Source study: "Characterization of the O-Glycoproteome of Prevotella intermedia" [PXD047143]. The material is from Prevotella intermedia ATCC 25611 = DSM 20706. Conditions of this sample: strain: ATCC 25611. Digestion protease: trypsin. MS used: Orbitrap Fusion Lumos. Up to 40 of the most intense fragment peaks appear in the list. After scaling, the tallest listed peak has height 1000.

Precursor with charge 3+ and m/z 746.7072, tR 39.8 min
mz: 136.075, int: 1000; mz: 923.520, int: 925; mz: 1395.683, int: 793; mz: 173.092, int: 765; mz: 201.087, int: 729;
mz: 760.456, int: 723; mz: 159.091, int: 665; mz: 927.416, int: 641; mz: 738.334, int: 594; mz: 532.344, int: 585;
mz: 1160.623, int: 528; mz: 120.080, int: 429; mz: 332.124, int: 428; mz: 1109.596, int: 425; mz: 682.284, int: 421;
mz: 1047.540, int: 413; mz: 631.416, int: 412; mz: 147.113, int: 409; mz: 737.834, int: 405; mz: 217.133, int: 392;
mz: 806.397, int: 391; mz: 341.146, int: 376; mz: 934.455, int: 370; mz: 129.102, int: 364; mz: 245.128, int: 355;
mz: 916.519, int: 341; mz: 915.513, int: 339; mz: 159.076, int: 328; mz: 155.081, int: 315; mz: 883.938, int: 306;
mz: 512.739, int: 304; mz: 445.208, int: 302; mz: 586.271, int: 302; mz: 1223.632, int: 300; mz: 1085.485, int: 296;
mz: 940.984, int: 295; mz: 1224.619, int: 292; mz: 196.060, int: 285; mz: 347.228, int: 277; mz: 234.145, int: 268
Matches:
1. AEGTLGNSIGDNWYEVK[Carbamidomethyl]LSK, very likely
Molecular formula: C98H152N26O34
Precursor mass error: +1.5 ppm
Matched intensity: 53%
Cleavages seen: 12 of 19
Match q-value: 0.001
Observed mass: 2237.100 Da
Residues whose order the peaks leave open: A1-E2, G3-L5, G6-I9, G10-D11
Marked peaks: 129.102 [y1-18]; 136.075 [imm(Y)]; 147.113 [y1]; 159.076 [internal GT]; 159.091 [imm(W)]; 173.092 [a2]; 201.087 [b2]; 234.145 [y2]; 341.146 [b4-18]; 347.228 [y3]; 532.344 [y4]; 631.416 [y5]; 760.456 [y6]; 883.938 [y15(2+)]; 923.520 [y7]; 1109.596 [y8]; 1223.632 [y9]; 1395.683 [y11]